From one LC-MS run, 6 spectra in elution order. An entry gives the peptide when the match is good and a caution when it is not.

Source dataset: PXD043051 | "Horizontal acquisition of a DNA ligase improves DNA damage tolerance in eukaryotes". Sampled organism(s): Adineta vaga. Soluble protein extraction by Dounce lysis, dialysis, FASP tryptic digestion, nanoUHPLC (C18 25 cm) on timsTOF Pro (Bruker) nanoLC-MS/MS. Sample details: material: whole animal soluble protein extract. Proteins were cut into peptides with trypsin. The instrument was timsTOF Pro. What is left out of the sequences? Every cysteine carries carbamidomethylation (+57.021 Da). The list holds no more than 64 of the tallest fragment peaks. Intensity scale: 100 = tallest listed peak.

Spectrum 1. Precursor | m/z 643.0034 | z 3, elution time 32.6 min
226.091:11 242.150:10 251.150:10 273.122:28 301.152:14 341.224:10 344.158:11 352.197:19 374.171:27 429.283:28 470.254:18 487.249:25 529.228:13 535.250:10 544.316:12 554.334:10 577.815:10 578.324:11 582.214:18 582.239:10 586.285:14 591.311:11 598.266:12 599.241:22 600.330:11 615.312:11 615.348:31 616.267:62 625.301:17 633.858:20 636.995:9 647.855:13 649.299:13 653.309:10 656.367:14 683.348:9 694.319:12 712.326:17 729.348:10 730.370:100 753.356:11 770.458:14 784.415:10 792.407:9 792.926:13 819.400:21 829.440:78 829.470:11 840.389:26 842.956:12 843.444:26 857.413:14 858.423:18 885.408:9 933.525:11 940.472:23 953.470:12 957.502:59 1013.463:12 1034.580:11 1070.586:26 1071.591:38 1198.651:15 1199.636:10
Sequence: unassigned

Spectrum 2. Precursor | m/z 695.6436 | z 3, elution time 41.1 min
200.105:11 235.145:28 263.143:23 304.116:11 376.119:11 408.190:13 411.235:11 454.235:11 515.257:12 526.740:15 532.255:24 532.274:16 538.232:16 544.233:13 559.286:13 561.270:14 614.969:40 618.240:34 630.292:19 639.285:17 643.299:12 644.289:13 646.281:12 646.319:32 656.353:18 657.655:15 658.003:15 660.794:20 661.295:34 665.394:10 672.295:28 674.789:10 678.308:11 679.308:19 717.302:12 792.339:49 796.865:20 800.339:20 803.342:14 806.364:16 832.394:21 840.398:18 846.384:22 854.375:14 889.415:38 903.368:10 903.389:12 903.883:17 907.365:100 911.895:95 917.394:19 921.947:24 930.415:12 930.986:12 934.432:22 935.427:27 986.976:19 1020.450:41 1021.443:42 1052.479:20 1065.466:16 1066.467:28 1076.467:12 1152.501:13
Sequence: YVDDKGQQMIDMECGS[-18.0106]VK (prob. 80%)
Labelled peaks: 532.255 = y5 | 661.295 = y6 | 792.339 = y7 | 907.365 = y8 | 1020.450 = y9 | 796.865 = y14 2+ | 854.375 = y15 2+ | 911.895 = y16 2+ | 263.143 = b2 | 678.308 = b6 | 806.364 = b7 | 934.432 = b8 | 1065.466 = b9 | 903.389 = y16-NH3 2+ | 917.394 = b8-NH3 | 235.145 = a2 | 376.119 = internal DME | 903.883 = y16-NH3 2+ isotope

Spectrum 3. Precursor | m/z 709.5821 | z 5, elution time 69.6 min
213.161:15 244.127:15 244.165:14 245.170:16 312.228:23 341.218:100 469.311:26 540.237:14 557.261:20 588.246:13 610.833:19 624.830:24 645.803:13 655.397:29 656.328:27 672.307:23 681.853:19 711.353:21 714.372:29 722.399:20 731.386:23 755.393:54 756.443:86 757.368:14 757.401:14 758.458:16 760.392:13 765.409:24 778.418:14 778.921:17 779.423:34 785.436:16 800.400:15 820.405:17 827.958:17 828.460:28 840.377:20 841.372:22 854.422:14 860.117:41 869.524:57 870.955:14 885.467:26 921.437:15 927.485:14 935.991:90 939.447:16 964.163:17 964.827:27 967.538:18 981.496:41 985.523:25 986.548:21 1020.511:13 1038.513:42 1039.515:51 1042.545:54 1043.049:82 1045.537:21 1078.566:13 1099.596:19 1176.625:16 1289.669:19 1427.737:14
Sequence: unknown

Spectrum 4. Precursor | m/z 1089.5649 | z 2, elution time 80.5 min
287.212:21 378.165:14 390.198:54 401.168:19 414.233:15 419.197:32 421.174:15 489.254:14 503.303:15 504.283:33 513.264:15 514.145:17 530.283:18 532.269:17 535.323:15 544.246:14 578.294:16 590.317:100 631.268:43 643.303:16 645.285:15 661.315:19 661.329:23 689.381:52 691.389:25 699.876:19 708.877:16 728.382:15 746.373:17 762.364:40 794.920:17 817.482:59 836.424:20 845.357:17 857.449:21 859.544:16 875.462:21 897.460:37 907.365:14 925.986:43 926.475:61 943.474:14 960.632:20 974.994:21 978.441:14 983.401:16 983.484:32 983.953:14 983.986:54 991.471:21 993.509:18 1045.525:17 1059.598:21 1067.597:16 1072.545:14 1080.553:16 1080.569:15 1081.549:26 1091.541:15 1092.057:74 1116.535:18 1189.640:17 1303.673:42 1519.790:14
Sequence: unassigned

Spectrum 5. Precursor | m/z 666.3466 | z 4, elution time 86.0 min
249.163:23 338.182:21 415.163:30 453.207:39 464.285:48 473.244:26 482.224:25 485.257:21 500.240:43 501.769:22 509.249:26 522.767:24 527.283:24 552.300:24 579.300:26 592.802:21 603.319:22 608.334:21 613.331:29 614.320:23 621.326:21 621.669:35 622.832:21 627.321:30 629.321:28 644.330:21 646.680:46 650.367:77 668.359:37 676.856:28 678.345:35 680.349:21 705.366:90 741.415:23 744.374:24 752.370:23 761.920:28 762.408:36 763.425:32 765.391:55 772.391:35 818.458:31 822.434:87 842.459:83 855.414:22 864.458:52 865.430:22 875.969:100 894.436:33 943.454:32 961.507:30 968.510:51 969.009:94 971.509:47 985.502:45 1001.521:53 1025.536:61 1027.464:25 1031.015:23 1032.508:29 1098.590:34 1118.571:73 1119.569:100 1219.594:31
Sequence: no confident match

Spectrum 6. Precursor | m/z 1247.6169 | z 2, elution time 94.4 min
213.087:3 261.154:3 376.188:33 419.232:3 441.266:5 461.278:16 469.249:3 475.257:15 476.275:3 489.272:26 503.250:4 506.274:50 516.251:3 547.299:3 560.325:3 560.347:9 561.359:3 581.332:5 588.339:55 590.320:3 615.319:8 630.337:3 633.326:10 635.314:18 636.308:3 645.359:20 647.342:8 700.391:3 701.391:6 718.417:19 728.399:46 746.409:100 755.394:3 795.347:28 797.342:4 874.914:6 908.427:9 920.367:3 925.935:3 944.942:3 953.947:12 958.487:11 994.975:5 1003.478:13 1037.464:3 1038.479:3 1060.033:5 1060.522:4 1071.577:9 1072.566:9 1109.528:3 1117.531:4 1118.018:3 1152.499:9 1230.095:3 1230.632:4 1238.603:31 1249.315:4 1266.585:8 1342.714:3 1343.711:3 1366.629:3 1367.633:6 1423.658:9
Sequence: IFDIVGTPDLGTLDE[+14.0157]VCEPYAR (prob. 45%); IFDIVGTPDLGTLD[+14.0157]EVCEPYAR (prob. 10%)
Same sequence; the site is what is uncertain.
Labelled peaks for the leading candidate: 506.274 = y4 | 635.314 = y5 | 795.347 = y6 | 1037.464 = y8 | 1152.499 = y9 | 1366.629 = y11 | 1423.658 = y12 | 874.914 = y15 2+ | 953.947 = y17 2+ | 1003.478 = y18 2+ | 1060.033 = y19 2+ | 1117.531 = y20 2+ | 376.188 = b3 | 489.272 = b4 | 588.339 = b5 | 645.359 = b6 | 746.409 = b7 | 958.487 = b9 | 1071.577 = b10 | 1342.714 = b13 | 944.942 = y17-H2O 2+ | 994.975 = y18-NH3 2+ | 728.399 = b7-H2O | 461.278 = a4 | 560.347 = a5 | 718.417 = a7 | 1238.603 = precursor-H2O 2+ | 213.087 = internal PD | 475.257 = internal FDIV | 1343.711 = b13 isotope